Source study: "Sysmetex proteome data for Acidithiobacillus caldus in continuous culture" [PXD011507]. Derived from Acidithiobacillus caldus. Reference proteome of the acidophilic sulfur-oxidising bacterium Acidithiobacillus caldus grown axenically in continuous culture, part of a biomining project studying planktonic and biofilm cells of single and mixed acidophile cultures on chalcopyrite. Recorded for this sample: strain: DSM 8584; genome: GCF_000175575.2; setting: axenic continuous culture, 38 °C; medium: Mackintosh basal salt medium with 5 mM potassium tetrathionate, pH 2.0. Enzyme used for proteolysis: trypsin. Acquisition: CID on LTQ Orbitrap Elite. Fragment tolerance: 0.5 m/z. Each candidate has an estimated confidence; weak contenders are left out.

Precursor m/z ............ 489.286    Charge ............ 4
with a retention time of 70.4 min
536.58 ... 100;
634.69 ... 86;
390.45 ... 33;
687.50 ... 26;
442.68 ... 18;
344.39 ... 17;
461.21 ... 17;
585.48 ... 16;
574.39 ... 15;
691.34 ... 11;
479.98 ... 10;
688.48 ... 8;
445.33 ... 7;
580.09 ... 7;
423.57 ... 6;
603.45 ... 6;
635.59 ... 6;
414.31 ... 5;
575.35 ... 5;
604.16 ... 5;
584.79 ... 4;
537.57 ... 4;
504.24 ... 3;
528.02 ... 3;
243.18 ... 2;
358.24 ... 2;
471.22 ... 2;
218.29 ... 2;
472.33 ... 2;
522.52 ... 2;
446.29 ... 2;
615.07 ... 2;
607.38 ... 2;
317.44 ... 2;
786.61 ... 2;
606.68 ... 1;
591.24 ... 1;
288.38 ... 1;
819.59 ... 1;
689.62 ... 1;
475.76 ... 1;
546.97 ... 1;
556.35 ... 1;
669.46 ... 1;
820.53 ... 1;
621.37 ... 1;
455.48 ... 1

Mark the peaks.
y4+ = 445.33 | y5+ = 574.39 | y6+ = 687.50 | y6++ = 344.39 | y8++ = 442.68 | b7++ = 414.31 | b8++ = 479.98 | b9++ = 536.58 | b10++ = 584.79 | b10+++ = 390.45 | b11++ = 634.69 | b12+++ or y12-H2O+++ = 461.21 | y4+ M+1 = 446.29 | y5+ M+1 = 575.35 | y6+ M+1 = 688.48

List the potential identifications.
KISNIRDMLPVLEQVAK [very strong]

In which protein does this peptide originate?
Chaperonin GroEL (groEL, A0A1E7YW66), residues 226 to 242.

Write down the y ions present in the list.
y4, y5, y6 and y8.

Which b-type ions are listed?
b7, b8, b9, b10 and b11.